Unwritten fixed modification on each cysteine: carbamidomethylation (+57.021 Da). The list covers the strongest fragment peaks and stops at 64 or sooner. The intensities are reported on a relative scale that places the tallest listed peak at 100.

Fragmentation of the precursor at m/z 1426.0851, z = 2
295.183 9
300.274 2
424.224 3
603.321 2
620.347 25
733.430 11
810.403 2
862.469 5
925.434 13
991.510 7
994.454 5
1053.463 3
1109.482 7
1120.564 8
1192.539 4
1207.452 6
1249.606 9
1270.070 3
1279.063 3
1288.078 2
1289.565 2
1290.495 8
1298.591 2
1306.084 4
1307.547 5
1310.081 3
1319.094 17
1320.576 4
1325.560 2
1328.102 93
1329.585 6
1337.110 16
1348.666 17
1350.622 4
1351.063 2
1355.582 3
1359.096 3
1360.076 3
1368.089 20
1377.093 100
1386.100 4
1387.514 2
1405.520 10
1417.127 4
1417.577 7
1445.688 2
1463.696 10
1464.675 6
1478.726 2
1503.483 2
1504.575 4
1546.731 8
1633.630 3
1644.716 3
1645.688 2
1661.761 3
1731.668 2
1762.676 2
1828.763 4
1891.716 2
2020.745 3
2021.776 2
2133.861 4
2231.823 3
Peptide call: SQTTTER(+6)DS(ph)DT(ph)DVEEEELPVENR(+6)
ID confidence: 99%
Share of listed intensity explained: 58%
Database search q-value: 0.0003
Organism: Homo sapiens
Residues the ladder does not order: S1-R7, S9-D10, P19-V20, N22-R23
Fragment matches: 1377.093 is precursor-H3PO4++ | 620.347 is y(5) | 1348.666 is y(11) | 925.434 is b(8) | 733.430 is y(6) | 1463.696 is y(12) | 1405.520 is b(12)-H3PO4 | 295.183 is y(2) | 1249.606 is y(10) | 1546.731 is y(13)-H3PO4 | 1120.564 is y(9) | 1290.495 is b(11)-H3PO4 | 991.510 is y(8) | 1109.482 is b(10)-H3PO4 | 1417.577 is precursor-NH3++ | 1207.452 is b(10) | 994.454 is b(9)-H3PO4 | 862.469 is y(7) | 2133.861 is b(18)-H3PO4 | 1504.575 is b(13)-H3PO4 | 1828.763 is y(15)-H3PO4 | 424.224 is y(3) | 1644.716 is y(13) | 1633.630 is b(14)-H3PO4 | 2231.823 is b(18) | 1661.761 is y(14)-H3PO4 | 2020.745 is b(17)-H3PO4 | 1053.463 is y(17)-H3PO4++ | 810.403 is b(7) | 603.321 is y(5)-NH3 | 1891.716 is b(16)-H3PO4 | 1503.483 is b(12) | 1762.676 is b(15)-H3PO4 | 1445.688 is y(12)-H2O

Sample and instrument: In terms of species, the sample is from Homo sapiens. Experimental condition: strain: Jurkat (CD22BBz CAR clone) co-incubated with NALM6; material: cells; time: 15 min co-incubation; extract: phosphopeptides (TiO2 and Fe-NTA enrichment); fraction: high pH fraction 5. Cleavage enzyme: trypsin. Instrument = Q Exactive HF-X; fragmentation = HCD.